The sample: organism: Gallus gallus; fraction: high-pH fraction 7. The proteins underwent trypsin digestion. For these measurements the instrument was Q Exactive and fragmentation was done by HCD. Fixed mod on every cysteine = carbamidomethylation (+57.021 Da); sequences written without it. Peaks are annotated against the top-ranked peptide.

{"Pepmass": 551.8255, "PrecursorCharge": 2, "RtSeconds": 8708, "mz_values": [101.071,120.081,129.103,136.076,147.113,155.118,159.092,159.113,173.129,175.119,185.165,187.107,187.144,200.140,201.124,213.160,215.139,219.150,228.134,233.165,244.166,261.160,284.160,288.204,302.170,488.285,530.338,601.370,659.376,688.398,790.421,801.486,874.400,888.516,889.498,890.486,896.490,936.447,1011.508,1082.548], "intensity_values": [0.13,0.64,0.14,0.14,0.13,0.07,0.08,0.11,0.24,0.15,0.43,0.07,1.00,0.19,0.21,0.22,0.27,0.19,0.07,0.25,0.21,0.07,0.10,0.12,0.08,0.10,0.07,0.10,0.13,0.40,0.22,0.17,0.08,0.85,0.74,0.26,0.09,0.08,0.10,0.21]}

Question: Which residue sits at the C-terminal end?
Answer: Arginine, i.e. R.

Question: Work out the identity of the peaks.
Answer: 175.119 y1, 187.144 a2, 215.139 b2, 284.160 b3-H2O, 288.204 y2, 302.170 b3, 488.285 y4, 601.370 y5, 688.398 y6, 801.486 y7, 888.516 y8

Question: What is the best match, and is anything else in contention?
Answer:
1. TLSLSLAELR [very strong]